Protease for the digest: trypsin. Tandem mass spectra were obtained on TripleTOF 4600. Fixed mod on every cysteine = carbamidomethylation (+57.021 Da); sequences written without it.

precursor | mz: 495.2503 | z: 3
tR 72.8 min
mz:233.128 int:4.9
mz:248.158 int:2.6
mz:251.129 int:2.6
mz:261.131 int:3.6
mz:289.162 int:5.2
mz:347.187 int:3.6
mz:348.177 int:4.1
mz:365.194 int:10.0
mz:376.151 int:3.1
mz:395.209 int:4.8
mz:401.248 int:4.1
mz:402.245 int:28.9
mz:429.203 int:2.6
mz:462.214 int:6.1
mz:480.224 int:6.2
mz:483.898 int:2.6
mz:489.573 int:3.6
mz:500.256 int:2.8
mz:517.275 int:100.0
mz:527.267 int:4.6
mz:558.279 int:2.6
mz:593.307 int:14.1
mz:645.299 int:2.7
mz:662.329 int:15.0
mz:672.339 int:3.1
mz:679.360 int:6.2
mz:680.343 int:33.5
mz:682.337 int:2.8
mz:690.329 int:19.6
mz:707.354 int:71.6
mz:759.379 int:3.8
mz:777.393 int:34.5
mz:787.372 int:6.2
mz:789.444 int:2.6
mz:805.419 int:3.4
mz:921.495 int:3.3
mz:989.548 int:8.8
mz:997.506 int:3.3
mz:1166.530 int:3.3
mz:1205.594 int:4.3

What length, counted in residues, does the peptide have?
The peptide has 12 residues.

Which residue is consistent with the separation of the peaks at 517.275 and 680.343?
gap=163.068; residue=tyrosine (Y); residue mass=163.063

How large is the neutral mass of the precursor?
Evaluating 3 × (m/z − 1.00728) gives 1482.729 Da.

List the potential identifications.
* NIHLDNPYDINR, 0.98

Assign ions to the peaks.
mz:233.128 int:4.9 ?
mz:248.158 int:2.6 ?
mz:251.129 int:2.6 ?
mz:261.131 int:3.6 ?
mz:289.162 int:5.2 y2
mz:347.187 int:3.6 b3-H2O
mz:348.177 int:4.1 ?
mz:365.194 int:10.0 b3
mz:376.151 int:3.1 internal-PYD
mz:395.209 int:4.8 ?
mz:401.248 int:4.1 ?
mz:402.245 int:28.9 y3
mz:429.203 int:2.6 ?
mz:462.214 int:6.1 ?
mz:480.224 int:6.2 internal-HLDN
mz:483.898 int:2.6 ?
mz:489.573 int:3.6 p-NH3+++
mz:500.256 int:2.8 y4-NH3
mz:517.275 int:100.0 y4
mz:527.267 int:4.6 ?
mz:558.279 int:2.6 ?
mz:593.307 int:14.1 b5
mz:645.299 int:2.7 ?
mz:662.329 int:15.0 y5-H2O
mz:672.339 int:3.1 ?
mz:679.360 int:6.2 a6
mz:680.343 int:33.5 y5
mz:682.337 int:2.8 ?
mz:690.329 int:19.6 b6-NH3
mz:707.354 int:71.6 b6
mz:759.379 int:3.8 y6-H2O
mz:777.393 int:34.5 y6
mz:787.372 int:6.2 b7-NH3
mz:789.444 int:2.6 ?
mz:805.419 int:3.4 ?
mz:921.495 int:3.3 ?
mz:989.548 int:8.8 ?
mz:997.506 int:3.3 ?
mz:1166.530 int:3.3 ?
mz:1205.594 int:4.3 ?

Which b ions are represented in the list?
b3, b5 and b6.

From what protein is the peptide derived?
Dolichyl-diphosphooligosaccharide--protein glycosyltransferase subunit 1 (rpn1.S, Q7ZX69), residues 368 to 379.

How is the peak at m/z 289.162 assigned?
mz=289.162; ion=y2; description=the last 2 residues (NR), charge 1+

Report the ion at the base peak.
Peak at m/z 517.275, assigned y4: the last 4 residues (DINR), charge 1+.